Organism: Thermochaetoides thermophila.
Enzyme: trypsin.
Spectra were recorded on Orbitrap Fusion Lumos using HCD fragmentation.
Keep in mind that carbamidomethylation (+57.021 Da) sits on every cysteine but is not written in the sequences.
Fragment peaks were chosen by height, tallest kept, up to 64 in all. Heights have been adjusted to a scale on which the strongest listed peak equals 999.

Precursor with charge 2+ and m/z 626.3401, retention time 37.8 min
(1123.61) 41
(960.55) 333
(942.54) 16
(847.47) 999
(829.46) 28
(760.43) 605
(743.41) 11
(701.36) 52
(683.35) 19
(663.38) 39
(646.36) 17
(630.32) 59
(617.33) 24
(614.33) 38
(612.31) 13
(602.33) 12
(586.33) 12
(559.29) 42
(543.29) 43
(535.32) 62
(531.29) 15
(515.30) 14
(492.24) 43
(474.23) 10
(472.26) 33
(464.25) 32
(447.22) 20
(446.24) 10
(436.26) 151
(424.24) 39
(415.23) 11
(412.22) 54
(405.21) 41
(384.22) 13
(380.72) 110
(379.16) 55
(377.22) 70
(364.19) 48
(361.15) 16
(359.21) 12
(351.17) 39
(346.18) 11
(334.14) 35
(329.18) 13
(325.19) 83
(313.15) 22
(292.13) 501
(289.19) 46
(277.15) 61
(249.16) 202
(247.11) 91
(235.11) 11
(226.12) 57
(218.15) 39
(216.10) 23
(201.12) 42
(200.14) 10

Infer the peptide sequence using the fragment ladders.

Charge 2+ and m/z 626.3401 put the neutral mass of the precursor at 1250.666 Da.

y ladder from the C-terminus, baseline water + proton = 19.018:
y2 218.15: +199.13 = tentatively A + K, order unknown
y3 289.19: +71.04 = A
y4 436.26: +147.07 = F
y5 535.32: +99.06 = V
y6 663.38: +128.06 = Q
y7 760.43: +97.05 = P
y8 847.47: +87.04 = S
y9 960.55: +113.08 = L/I
y10 1123.61: +163.06 = Y
The whole peptide (MH+) lies 128.06 above the last y ion, matching tentatively Q, or A + G, order unknown

With a proton (1.007) as the starting point, the b ladder from the N-terminus reads:
b ion 292.13: +291.12 = tentatively Q + Y, order unknown
b ion 405.21: +113.08 = L/I
b ion 492.24: +87.03 = S

What the steps support is (128.06 Da)YLSPQVFA(199.13 Da); they leave the rest open. L = Leu or Ile.

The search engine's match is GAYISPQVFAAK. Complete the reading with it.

128.06: GA, 128.059 by calculation
199.13: AK, 199.132 by calculation
Calculated mass 1250.666 Da; observed 1250.666 Da.

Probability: 99%
Assigned peaks:
* 847.47 = y8
* 760.43 = y7
* 292.13 = b3
* 960.55 = y9
* 249.16 = internal YI-CO
* 436.26 = y4
* 380.72 = y7++
* 325.19 = internal PQV
* 377.22 = a4
* 535.32 = y5
* 277.15 = internal YI
* 226.12 = internal PQ
* 412.22 = internal SPQV
* 364.19 = internal YIS
* 289.19 = y3
* 543.29 = internal PQVFA
* 492.24 = b5
* 201.12 = y2-NH3
* 1123.61 = y10
* 405.21 = b4
* 424.24 = y8++
* 218.15 = y2
* 663.38 = y6
* 614.33 = internal PQVFAA
* 472.26 = internal PQVF
* 464.25 = a5
* 829.46 = y8-H2O
* 617.33 = p-H2O++
* 313.15 = internal SPQ
* 646.36 = y6-NH3
* 942.54 = y9-H2O
* 743.41 = y7-NH3
* 415.23 = y8-H2O++
* 235.11 = internal AY
* 346.18 = internal YIS-H2O
* 474.23 = b5-H2O
* 446.24 = internal QVFA
* 200.14 = y2-H2O